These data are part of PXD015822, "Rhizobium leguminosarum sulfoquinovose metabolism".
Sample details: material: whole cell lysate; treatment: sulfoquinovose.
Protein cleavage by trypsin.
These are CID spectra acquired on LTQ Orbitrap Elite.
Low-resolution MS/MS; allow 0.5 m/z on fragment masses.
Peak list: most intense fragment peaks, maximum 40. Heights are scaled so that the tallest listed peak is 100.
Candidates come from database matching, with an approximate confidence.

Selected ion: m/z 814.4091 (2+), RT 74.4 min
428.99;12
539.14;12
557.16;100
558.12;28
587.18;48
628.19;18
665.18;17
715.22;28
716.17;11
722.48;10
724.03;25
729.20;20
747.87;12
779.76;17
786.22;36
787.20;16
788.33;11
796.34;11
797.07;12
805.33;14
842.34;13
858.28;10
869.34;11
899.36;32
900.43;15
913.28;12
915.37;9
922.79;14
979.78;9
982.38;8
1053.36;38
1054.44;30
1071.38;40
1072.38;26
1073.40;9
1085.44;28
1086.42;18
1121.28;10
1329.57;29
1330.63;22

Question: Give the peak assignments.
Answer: y5 at 557.16, y6 +A at 628.19, y7 +S at 715.22, y8 +A at 786.22, y9 +L at 899.36, y10 +W at 1085.44, y12 +PF at 1329.57, y12^2+ at 665.18, y13^2+ +N at 722.48, b6 at 729.20, b7 +L at 842.34, b8 +A at 913.28, b10 +SA at 1071.38, y5-H2O at 539.14, b9-H2O at 982.38, b10-H2O at 1053.36, p-H2O^2+ at 805.33, y5 M+1 at 558.12, y7 M+1 at 716.17, y8 M+1 at 787.20, y9 M+1 at 900.43, b10-H2O M+1 at 1054.44, b10 M+1 at 1072.38, y10 M+1 at 1086.42, y12 M+1 at 1330.63

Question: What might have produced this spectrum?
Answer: SPNPFWLASAPPTDK (prob. 0.99)